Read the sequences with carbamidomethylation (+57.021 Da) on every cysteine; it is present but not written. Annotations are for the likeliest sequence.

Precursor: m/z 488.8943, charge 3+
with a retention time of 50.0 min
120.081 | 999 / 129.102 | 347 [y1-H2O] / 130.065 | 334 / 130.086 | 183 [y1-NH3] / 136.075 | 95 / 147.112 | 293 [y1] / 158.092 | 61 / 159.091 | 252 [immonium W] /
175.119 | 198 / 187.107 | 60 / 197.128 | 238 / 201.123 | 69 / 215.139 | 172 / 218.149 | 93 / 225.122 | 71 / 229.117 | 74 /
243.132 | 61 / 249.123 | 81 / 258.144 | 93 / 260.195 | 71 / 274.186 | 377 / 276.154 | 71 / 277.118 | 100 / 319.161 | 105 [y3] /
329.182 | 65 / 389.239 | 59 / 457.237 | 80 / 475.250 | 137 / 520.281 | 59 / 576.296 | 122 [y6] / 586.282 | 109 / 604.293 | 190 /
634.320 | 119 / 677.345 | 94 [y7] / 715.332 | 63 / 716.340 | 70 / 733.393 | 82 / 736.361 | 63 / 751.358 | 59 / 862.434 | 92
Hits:
  KDGDWWTGTVGDK (highly likely)
Molecular formula: C65H93N17O22 | Error: -4.8 ppm | Explained intensity: 23% | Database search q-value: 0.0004 | Protein match: Intersectin-1 (Itsn1, Q9Z0R4) | Location: 1027-1039 | Order taken from the database: K1-W6, G8-V10, G11-D12

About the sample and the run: In terms of species, the sample is from Mus musculus. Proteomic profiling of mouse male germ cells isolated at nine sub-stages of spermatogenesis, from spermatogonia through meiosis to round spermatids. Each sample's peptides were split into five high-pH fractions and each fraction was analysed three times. The sample: material: male germ cells; fraction: fraction 1. The protease here was trypsin. Peptides were fragmented with HCD and the spectra were recorded on Q Exactive HF.